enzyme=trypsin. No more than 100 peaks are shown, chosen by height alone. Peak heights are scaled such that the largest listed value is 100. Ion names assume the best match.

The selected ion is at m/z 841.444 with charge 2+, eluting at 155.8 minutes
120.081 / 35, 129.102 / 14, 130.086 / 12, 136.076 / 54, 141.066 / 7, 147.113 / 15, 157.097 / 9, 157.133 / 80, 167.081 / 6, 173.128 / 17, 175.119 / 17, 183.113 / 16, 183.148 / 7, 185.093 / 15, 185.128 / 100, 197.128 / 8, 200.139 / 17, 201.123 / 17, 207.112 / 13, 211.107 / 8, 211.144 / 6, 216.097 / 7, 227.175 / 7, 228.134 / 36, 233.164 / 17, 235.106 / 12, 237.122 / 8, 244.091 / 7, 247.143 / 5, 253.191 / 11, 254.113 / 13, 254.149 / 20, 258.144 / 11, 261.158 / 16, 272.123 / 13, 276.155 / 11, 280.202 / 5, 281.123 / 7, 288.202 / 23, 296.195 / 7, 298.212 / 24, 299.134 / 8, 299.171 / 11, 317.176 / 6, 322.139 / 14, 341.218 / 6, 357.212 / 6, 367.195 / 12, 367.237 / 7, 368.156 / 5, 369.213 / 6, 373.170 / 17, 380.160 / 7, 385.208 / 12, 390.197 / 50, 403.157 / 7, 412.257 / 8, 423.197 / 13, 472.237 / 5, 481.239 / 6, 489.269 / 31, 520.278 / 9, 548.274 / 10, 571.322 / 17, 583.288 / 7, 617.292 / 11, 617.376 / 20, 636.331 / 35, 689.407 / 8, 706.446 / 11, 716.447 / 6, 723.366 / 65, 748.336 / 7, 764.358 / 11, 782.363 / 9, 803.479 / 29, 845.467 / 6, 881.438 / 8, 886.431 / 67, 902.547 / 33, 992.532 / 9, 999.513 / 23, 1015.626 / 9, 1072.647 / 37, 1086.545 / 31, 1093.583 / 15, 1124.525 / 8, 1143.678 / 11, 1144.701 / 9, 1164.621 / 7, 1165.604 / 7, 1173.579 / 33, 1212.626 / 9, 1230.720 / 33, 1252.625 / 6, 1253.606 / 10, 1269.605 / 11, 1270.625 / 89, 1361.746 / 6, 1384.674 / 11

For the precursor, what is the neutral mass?
From (m/z − 1.00728) × 2 we get 1680.873 Da.

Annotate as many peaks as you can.
imm F 120.081; y1-H2O 129.102; y1-NH3 130.086; imm Y 136.076; y1 147.113; internal PS-CO 157.097; a2 157.133; internal PS-H2O 167.081; internal SL-CO 173.128; internal SL-H2O 183.113; internal PS 185.093; b2 185.128; internal LN-CO 200.139; internal SL 201.123; internal SF-CO 207.112; internal NE-CO 216.097; internal LL 227.175; internal LN 228.134; internal SF 235.106; internal NE 244.091; internal FV 247.143; internal PSS-H2O 254.113; y2-H2O 258.144; internal PSS 272.123; y2 276.155; b3-H2O 280.202; internal NPS-H2O 281.123; b3 298.212; internal NPS 299.134; internal LLN 341.218; y3-NH3 373.170; internal PSSL 385.208; y3 390.197; b4 412.257; y4-NH3 472.237; y4 489.269; internal PSSLY 548.274; y5 636.331; y6 723.366; y7 886.431; y8 999.513; y9 1086.545; y10 1173.579; y11-H2O 1252.625; y11-NH3 1253.606; y11 1270.625; y12 1384.674

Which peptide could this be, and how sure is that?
{"ALLNPSSLYSFVNEK": "99%"}

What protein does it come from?
fumarate hydratase (G4VB23), residues 230 to 244; it is shared, with other genes numbering 1.

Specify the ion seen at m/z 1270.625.
m/z 1270.625: y11, the last 11 residues (PSSLYSFVNEK), charge 1+.